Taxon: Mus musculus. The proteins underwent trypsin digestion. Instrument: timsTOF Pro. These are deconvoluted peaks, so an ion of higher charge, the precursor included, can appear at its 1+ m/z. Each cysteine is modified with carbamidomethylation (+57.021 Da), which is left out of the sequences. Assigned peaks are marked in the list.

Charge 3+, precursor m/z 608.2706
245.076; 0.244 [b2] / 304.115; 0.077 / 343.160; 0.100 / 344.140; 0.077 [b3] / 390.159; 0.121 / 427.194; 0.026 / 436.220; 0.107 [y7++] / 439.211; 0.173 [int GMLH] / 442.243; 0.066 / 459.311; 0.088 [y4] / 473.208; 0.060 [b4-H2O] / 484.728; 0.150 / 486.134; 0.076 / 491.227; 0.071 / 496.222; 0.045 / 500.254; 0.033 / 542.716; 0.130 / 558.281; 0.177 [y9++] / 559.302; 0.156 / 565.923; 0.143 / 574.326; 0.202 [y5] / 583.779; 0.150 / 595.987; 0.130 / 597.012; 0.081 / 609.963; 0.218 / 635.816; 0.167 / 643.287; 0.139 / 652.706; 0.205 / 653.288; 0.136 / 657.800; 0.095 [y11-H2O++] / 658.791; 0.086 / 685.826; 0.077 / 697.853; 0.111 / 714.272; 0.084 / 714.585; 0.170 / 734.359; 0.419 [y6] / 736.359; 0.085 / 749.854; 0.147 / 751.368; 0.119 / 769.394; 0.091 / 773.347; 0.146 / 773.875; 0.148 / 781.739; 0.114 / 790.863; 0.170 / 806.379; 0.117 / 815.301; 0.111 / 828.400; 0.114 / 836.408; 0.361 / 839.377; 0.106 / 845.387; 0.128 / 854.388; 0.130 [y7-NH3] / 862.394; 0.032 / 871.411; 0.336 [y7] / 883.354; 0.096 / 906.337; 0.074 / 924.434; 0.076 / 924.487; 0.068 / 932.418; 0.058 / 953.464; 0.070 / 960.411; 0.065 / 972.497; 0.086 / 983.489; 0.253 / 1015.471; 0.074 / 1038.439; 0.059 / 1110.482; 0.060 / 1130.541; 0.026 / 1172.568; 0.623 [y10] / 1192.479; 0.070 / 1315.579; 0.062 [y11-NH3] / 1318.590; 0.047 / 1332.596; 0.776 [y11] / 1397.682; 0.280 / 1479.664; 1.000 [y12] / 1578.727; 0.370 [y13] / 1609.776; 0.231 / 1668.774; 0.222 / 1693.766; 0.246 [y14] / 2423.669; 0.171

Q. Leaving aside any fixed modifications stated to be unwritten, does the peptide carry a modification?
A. No modifications to list.

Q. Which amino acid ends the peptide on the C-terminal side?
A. Arginine, symbol R.

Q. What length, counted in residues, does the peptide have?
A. A total of 15 residues.

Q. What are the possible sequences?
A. EDVFCGMLHCDGVKR (prob. 99%)